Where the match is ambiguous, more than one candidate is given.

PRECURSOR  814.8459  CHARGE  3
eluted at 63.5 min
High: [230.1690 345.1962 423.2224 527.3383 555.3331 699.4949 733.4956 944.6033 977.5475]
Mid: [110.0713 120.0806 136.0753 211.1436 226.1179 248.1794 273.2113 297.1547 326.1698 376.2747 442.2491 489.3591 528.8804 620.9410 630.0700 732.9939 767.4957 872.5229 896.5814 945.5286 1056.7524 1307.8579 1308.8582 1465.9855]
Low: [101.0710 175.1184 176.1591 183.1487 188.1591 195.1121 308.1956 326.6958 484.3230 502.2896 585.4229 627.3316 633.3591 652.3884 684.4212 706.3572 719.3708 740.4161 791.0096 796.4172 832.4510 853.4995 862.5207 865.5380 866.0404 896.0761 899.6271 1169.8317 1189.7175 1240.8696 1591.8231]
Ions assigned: y1 +K(+229.16) (376.2747); y2 +L (489.3591); y4 +PI (699.4949); y5 +K(+229.16) (1056.7524); y5(2+) (528.8804); y6 +I (1169.8317); y6(2+) (585.4229); y7 +A (1240.8696); y7(2+) (620.9410); y9 +PQ (1465.9855); y9(2+) (733.4956); y10(2+) +D (791.0096); y12(2+) +PL (896.0761); y13(2+) +P (944.6033); y13(3+) (630.0700); b1 +(+229.16)-D (345.1962); b2 +P (442.2491); b3 +L (555.3331); b4 +P (652.3884); b6 +PL (862.5207); b7 +D (977.5475); b12(2+) (872.5229); a3 (527.3383); PL-CO internal (183.1487); PP internal (195.1121); PL internal (211.1436); PQ internal (226.1179); PQA internal (297.1547); PLP internal (308.1956); PLD internal (326.1698); PPLD internal (423.2224); PLPPLD internal (633.3591); PQAIK(+229.16) internal (767.4957); imm. Q (101.0710); whole tag (230.1690); y12(2+) iso1 (896.5814)
Rank 1: (+229.16)-DPLPPLDPQAIK(+229.16)PILK(+229.16) - 99%
Formula: C107[13C]12H199N22[15N]3O28; Bond coverage: 12 of 15; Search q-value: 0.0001; Protein's organism: Homo sapiens; Measured neutral mass: 2441.516 Da; Order not fixed by the main ion series: P5-L6, P8-Q9, P13-I14
Probable co-eluting peptide: (+229.16)-YFSLIPTGFADEDINK(+229.16)R (3+), giving y1 (175.1184); b3 (627.3316); b4 (740.4161); b5 (853.4995); y12 (1591.8231)

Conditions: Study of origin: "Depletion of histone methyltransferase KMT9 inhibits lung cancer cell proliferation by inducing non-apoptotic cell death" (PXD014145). The material is from Homo sapiens. The study asks what the histone methyltransferase KMT9 does in lung cancer cells. A549 lung adenocarcinoma cells were transfected with control siRNA or siRNA against KMT9alpha (4 replicates each), and proteomes were compared by TMT multiplexing alongside RNA-Seq and functional assays. Cells lysed in RapiGest/HEPES, reduced (DTT), alkylated (iodoacetamide), two-step trypsin digestion, iST desalting, TMT-10plex labelling, high-pH reversed-phase fractionation; nanoLC C18 on Q Exactive Plus, DDA top-10. Protein digestion was performed with trypsin. Fragmentation method: HCD.